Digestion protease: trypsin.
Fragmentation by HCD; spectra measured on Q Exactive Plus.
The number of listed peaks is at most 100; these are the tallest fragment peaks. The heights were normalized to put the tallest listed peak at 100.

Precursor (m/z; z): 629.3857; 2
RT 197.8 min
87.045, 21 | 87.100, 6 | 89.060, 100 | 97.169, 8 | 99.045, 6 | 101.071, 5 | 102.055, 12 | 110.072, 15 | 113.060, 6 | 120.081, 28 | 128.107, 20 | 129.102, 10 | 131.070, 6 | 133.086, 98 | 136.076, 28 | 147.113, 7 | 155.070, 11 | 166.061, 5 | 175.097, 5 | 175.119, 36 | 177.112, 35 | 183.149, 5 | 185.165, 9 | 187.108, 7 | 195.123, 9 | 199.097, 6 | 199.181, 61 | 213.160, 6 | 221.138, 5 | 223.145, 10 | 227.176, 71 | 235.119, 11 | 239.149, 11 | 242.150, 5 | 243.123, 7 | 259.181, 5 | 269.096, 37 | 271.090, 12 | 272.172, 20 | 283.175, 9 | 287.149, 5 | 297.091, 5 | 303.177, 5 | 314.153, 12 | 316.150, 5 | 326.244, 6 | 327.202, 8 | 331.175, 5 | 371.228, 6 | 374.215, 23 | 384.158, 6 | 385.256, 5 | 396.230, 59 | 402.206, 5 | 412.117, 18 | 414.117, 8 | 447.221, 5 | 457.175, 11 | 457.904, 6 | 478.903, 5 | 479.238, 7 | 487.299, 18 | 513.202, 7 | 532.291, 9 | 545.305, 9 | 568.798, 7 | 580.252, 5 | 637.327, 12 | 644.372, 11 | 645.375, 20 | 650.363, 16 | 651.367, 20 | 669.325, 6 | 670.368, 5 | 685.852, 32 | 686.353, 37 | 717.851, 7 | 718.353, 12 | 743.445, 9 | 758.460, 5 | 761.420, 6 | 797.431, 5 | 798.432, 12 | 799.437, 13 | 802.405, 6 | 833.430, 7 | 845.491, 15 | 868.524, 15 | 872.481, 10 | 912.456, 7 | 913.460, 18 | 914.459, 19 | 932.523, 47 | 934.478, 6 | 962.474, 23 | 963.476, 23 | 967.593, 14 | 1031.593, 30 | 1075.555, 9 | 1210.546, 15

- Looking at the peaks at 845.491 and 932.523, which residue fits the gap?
  The step is 87.032; serine (S) has residue mass 87.032 and matches it.

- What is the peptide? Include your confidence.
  {"ILVSSLLM[Oxidation]LPR": "99%"}

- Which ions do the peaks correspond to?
  175.119 (y1+), 199.181 (a2+), 227.176 (b2+), 272.172 (y2+), 326.244 (b3+), 385.256 (y3+), 532.291 (y4+), 645.375 (y5+), 758.460 (y6+), 845.491 (y7+), 868.524 (y8-CH4SO+), 932.523 (y8+), 967.593 (y9-CH4SO+), 1031.593 (y9+)

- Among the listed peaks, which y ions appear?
  y1, y2, y3, y4, y5, y6, y7, y8 and y9.

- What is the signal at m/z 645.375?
  Ion: y5+. m/z: 645.375. Corresponds to the last 5 residues (LMLPR), charge 1+.

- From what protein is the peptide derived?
  Uncharacterized protein (FBgn 32517, Q9VJY7), residues 235 to 245.